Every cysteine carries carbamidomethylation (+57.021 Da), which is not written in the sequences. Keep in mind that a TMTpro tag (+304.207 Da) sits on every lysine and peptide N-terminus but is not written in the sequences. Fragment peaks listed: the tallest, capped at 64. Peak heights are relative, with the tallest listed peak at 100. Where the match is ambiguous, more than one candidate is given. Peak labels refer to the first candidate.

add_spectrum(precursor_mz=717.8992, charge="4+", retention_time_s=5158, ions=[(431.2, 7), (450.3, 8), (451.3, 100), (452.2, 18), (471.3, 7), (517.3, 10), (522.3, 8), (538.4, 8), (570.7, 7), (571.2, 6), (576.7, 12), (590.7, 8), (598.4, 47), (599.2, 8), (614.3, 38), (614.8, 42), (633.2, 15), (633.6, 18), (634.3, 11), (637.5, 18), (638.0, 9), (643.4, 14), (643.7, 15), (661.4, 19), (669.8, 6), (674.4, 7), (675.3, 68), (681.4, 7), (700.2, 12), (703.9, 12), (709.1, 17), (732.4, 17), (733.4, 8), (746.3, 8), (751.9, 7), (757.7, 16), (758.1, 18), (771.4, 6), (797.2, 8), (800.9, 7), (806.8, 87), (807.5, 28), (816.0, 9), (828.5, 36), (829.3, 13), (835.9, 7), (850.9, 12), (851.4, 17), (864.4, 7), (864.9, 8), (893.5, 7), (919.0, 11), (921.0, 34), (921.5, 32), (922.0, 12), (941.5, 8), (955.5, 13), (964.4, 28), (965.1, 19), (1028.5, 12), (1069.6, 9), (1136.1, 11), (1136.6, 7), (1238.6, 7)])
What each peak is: 451.3 -> y1 | 806.8 -> b10(2+) | 598.4 -> y2 | 828.5 -> y4 | 921.0 -> b12(2+) | 964.4 -> b13(2+) | 452.2 -> y1 iso1 | 732.4 -> b5 | 955.5 -> b13-H2O(2+) | 829.3 -> y4 iso1 | 1028.5 -> y6 | 1136.1 -> b16(2+) | 919.0 -> y10(2+) | 517.3 -> b8(2+) or b3-NH3 | 746.3 -> y14(3+) | 941.5 -> y5 | 733.4 -> b5 iso1 | 471.3 -> y5(2+) | 864.4 -> b11(2+) | 1238.6 -> y8-H2O
Best candidate: GTAVVN(+0.98)GEFKDLSLDDFK
Confidence: 60%
Observed mass: 2867.568 Da

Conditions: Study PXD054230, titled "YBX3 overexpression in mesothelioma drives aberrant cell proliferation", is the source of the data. The biological source of the sample is Homo sapiens. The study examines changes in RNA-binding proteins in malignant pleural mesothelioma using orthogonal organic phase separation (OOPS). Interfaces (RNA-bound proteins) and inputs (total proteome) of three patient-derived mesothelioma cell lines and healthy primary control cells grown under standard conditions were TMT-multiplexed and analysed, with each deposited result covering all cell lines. Sample conditions: material: cultured cells; mixed conditions: mesothelioma patient-derived cell lines 7T, 8T, 13T and healthy primary control cells. Digestion protease: trypsin. Recorded with CID fragmentation (instrument: Orbitrap Fusion Lumos). Fragments were measured at unit resolution, so match them within 0.5 m/z.